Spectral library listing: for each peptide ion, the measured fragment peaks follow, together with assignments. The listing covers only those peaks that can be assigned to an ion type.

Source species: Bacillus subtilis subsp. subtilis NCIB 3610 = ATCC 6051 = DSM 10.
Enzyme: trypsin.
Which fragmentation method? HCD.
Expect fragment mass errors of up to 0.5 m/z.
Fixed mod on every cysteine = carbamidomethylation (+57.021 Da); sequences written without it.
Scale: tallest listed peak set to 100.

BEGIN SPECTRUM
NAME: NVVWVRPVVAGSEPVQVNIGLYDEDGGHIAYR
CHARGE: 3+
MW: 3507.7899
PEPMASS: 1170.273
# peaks
214.2	100.0 <b_2>
313.2	68.7 <b_3>
409.1	65.2 <y_3>
426.1	55.3 <b_7^2+>
499.1	41.6 <b_4>
522.1	39.0 <y_4>
697.2	35.0 <b_13^2+>
754.2	47.7 <b_6>
773.1	90.0 <y_7>
859.9	49.3 <b_16^2+>
888.4	73.4 <y_8>
909.4	56.0 <b_17^2+>
1017.4	43.2 <y_9>
1120.5	72.9 <b_10>
1121.5	39.9 <b_10 M+1>
1132.5	68.0 <y_10>
1133.4	36.7 <y_10 M+1>
END SPECTRUM
ID confidence: almost certain, 98%

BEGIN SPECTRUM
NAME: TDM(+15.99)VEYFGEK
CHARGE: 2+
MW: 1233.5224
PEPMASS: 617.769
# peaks
217.1	51.7 <b_2>
258.2	19.4 <y_2-18>
276.1	18.5 <y_2>
333.2	75.8 <y_3>
346.1	19.1 <b_3-18>
364.1	65.7 <b_3>
463.1	14.9 <b_4>
480.1	80.3 <y_4>
481.2	10.7 <y_4 M+1>
609.0	18.5 <parent-18^2+>
643.2	62.2 <y_5>
644.1	15.1 <y_5 M+1>
772.3	100.0 <y_6>
773.3	30.7 <y_6 M+1>
871.4	78.1 <y_7>
872.5	31.3 <y_7 M+1>
1018.5	25.2 <y_8>
END SPECTRUM
ID confidence: almost certain, 99%

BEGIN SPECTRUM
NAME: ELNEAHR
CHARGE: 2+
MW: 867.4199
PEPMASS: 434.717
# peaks
215.2	72.7 <a_2>
225.1	14.3 <b_2-18>
243.1	11.8 <b_2>
294.1	6.1 <y_2-18>
312.2	33.2 <y_2>
313.8	17.3 <y_5^2+>
339.2	26.2 <b_3-18>
357.1	4.1 <b_3>
370.4	13.7 <y_6^2+>
383.2	58.5 <y_3>
384.3	7.7 <y_3 M+1>
426.0	76.9 <parent-18^2+>
512.2	32.9 <y_4>
513.1	8.1 <y_4 M+1>
626.2	100.0 <y_5>
627.3	19.8 <y_5 M+1>
739.3	5.0 <y_6>
END SPECTRUM
ID confidence: almost certain, 99%